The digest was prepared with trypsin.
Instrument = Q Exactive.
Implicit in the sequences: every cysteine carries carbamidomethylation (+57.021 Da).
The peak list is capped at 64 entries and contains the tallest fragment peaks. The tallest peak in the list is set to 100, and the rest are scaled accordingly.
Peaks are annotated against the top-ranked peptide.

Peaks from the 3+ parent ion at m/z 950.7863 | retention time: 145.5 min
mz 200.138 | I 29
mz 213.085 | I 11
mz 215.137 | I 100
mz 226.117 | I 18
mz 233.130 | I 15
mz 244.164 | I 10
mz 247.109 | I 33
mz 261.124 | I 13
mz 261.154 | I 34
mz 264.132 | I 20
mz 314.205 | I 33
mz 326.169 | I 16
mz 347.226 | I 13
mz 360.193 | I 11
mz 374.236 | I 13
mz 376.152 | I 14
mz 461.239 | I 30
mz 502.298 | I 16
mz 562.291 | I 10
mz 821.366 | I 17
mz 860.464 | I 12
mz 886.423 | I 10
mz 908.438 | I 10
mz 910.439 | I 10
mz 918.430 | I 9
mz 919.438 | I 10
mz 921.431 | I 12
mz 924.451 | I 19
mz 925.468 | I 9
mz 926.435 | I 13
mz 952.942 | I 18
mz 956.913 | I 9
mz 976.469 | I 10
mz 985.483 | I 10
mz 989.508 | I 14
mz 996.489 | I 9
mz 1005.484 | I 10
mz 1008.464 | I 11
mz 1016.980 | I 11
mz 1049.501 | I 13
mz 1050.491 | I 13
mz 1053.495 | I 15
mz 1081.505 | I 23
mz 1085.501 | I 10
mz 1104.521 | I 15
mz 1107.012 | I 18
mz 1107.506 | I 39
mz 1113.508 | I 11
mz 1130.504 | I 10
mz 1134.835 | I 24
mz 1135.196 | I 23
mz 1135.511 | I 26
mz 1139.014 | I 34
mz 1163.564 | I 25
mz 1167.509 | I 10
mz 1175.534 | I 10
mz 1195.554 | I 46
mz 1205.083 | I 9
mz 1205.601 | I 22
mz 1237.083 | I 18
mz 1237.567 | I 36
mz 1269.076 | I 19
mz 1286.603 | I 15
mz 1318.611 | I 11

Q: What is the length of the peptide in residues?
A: 24 residues long.

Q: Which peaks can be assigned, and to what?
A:
261.154  y2 +NK
374.236  y3 +I
502.298  y4 +Q
821.366  y7 +GM(ox)D
924.451  y15 2+
952.942  y16 2+ +G
1016.980  y17 2+ +Q
1081.505  y18 2+ +E
1139.014  y19 2+ +D
1195.554  y20 2+ +L
1269.076  y21 2+ +M(ox)
1318.611  y22 2+ +V
215.137  b2 +TL
314.205  b3 +V
461.239  b4 +M(ox)
886.423  y8-CH4SO
1175.534  y10-NH3
1008.464  y17-NH3 2+
1049.501  y18-CH4SO 2+
1107.012  y19-CH4SO 2+
1130.504  y19-NH3 2+
1286.603  b22-H2O 2+
233.130  internal M(ox)L-CO
247.109  internal VM(ox)
261.124  internal M(ox)L
360.193  internal LVM(ox)
376.152  internal M(ox)LD
1107.506  y19-CH4SO 2+ 13C

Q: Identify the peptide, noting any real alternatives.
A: TLVM(ox)LDEQGEQLERIEEGM(ox)DQINK (99%)

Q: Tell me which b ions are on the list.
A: b2, b3 and b4.

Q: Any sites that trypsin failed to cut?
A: Missed cleavage count: 1; located after R14.